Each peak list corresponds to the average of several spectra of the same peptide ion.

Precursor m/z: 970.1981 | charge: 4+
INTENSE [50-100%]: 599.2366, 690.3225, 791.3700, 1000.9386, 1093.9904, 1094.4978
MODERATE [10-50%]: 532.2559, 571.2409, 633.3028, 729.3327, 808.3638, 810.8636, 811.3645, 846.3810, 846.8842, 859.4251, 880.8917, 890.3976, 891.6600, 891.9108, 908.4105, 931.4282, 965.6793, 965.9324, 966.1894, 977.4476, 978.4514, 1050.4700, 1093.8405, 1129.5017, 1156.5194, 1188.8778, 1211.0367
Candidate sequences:
1. EGEPWPEKPMYLYASVWDASHIADGAWTGTYHGR (confidence 0.90)
Modifications: none
Molecular formula: C178H245N45O52S
Calculated monoisotopic mass: 3876.7631 Da
Peak annotations:
ion	m/z
y20^2 13C	1094.4978
y18^2	1000.9386
y6	690.3225
y7	791.3700
y20^2	1093.9904
b5	599.2366
parent-NH3^4 13C	966.1894
b12^2	729.3327
y21^2	1129.5017
a5	571.2409
parent-NH3^4	965.9324
y8 13C	978.4514
b15-H2O^2	880.8917
y8	977.4476
b14^2 13C	846.8842
y22^2	1211.0367
y29^3	1093.8405
parent-H2O^4	965.6793
y5	633.3028
b13^2 13C	811.3645
y4	532.2559
b14^2	846.3810
b9	1050.4700
b13^2	810.8636

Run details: Species sampled: Zea mays. Fragmentation = CID.